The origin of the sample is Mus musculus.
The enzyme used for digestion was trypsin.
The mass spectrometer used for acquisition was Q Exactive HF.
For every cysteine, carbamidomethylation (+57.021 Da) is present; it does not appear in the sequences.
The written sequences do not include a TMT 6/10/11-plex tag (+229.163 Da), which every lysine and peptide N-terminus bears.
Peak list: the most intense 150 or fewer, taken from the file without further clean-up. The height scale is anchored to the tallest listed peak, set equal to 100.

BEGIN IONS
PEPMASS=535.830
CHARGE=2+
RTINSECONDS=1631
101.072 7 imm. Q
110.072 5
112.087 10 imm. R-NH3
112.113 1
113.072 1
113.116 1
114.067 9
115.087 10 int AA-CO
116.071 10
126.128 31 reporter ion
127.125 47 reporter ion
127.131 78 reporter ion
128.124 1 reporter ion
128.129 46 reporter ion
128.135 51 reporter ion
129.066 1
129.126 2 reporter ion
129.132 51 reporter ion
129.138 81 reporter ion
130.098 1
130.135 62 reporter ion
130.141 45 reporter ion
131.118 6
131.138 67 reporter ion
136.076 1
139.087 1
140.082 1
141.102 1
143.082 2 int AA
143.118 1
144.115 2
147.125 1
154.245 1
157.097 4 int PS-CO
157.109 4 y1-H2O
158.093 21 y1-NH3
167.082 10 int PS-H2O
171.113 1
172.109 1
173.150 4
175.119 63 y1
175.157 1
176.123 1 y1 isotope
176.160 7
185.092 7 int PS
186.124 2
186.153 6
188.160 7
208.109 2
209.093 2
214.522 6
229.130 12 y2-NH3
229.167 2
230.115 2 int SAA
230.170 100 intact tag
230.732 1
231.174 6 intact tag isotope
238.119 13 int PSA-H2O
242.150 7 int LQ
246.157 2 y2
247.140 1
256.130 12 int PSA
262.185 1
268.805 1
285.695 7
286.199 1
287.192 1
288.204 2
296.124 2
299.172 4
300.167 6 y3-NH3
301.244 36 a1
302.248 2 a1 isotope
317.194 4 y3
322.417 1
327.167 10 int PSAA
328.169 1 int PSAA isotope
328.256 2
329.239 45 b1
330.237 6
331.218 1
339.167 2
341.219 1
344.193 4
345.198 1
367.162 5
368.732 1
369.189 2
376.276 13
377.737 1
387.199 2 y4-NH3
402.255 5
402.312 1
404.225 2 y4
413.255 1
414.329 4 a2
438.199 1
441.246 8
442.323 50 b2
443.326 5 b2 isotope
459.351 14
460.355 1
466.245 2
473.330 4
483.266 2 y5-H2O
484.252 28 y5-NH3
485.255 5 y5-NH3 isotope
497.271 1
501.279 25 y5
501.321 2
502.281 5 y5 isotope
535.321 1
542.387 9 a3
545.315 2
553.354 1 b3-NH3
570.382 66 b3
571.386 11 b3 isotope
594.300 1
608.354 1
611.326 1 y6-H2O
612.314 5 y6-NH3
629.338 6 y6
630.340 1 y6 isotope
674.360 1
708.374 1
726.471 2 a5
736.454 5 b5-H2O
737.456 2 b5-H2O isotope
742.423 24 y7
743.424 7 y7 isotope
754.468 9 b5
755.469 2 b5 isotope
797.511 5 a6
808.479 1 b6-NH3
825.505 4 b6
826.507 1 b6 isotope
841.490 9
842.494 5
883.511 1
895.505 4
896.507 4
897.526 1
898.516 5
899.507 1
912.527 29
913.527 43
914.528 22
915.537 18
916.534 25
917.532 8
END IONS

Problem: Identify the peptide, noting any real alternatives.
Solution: VLQPSAAR, probability 99%

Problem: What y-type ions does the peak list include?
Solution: y1, y2, y3, y4, y5, y6 and y7.

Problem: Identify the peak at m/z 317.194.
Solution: m/z 317.194 is y3: the last 3 residues (AAR), charge 1+.

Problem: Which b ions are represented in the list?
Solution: b1, b2, b3, b5 and b6.

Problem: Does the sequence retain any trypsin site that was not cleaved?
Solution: Zero missed sites.